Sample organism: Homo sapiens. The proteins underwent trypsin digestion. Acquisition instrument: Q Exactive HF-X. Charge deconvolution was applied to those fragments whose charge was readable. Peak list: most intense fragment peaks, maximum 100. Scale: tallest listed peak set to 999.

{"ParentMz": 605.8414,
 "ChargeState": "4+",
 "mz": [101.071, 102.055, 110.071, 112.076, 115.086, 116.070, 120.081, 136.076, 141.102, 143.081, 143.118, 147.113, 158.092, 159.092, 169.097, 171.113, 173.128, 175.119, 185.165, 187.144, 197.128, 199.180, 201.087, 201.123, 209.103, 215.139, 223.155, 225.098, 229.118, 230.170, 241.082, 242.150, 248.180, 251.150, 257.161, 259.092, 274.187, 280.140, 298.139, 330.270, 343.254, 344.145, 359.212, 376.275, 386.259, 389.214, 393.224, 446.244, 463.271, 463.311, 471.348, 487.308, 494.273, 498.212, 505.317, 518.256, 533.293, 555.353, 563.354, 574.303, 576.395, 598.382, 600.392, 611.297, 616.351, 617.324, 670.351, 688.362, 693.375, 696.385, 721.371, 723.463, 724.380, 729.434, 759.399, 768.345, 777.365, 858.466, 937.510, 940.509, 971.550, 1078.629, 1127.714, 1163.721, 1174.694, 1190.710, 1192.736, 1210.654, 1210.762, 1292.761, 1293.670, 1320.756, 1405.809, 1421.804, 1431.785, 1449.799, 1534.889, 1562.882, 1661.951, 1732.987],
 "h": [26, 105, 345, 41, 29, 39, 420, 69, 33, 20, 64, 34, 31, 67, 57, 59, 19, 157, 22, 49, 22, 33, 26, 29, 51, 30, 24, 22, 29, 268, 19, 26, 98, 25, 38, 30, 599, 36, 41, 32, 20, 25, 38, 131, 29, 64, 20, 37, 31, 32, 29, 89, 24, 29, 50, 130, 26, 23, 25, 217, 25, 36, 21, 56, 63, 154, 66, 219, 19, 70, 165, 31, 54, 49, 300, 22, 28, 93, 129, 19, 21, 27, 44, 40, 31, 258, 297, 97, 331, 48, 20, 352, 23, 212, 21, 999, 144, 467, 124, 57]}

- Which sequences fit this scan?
  1. [+229.1629]-ESQFLK[+229.1629]EELVAAVEDVR (almost certain)

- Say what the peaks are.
  - 175.119: y1
- 274.187: y2
- 389.214: y3
- 518.256: y4
- 617.324: y5
- 688.362: y6
- 759.399: y7
- 858.466: y8
- 971.550: y9
- 616.351: y14+++
- 359.212: b1
- 446.244: b2
- 574.303: b3
- 721.371: b4
- 1320.756: b7
- 1449.799: b8
- 1562.882: b9
- 1661.951: b10
- 1732.987: b11
- 158.092: y1-NH3
- 257.161: y2-NH3
- 670.351: y6-H2O
- 1174.694: b6-NH3
- 1431.785: b8-H2O
- 693.375: a4
- 1292.761: a7
- 1421.804: a8
- 1534.889: a9
- 115.086: int AA-CO
- 143.081: int AA
- 143.118: int VA-CO
- 171.113: int VA
- 201.123: int VE-CO
- 229.118: int VE
- 241.082: int EE-H2O
- 242.150: int VAA
- 259.092: int EE
- 344.145: int VED
- 471.348: int LK[+229.1629]
- 487.308: int K[+229.1629]E
- 600.392: int LK[+229.1629]E
- 729.434: int LK[+229.1629]EE
- 101.071: immonium Q
- 102.055: immonium E
- 120.081: immonium F
- 230.170: whole tag

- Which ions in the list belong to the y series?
  y1, y2, y3, y4, y5, y6, y7, y8, y9 and y14.

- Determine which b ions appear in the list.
  b1, b2, b3, b4, b7, b8, b9, b10 and b11.